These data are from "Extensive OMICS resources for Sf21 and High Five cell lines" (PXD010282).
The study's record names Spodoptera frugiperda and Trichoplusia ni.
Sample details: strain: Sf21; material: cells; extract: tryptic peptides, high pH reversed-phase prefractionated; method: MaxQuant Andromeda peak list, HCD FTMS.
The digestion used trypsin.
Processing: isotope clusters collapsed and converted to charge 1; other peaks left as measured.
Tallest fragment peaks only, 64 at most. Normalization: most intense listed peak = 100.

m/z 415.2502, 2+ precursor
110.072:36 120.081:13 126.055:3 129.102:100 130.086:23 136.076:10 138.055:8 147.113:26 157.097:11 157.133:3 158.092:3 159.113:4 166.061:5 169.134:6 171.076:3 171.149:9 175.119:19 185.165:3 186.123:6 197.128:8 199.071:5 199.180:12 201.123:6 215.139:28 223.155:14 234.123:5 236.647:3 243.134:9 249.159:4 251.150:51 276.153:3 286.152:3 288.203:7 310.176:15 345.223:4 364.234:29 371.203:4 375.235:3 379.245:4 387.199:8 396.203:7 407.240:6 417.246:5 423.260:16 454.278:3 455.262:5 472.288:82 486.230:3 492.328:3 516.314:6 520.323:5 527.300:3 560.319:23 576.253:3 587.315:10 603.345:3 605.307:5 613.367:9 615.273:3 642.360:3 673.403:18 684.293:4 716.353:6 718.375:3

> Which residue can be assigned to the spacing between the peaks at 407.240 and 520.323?
The difference is 113.083, which corresponds to leucine or isoleucine (L/I), residue mass 113.084.

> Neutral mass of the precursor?
Evaluating 2 × (m/z − 1.00728) gives 828.486 Da.

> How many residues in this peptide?
7 residues.

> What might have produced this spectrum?
GVLHLYK [confident]

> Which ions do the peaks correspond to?
| m/z | ion |
|---|---|
| 129.102 | a2 |
| 110.072 | imm H |
| 364.234 | internal LHL |
| 147.113 | y1 |
| 560.319 | y4 |
| 130.086 | y1-17 |
| 673.403 | y5 |
| 423.260 | y3 |
| 310.176 | y2 |
| 157.097 | b2 |
| 136.076 | imm Y |
| 407.240 | b4 |
| 520.323 | b5 |
| 379.245 | a4 |
| 492.328 | a5 |
| 527.300 | internal LHLY |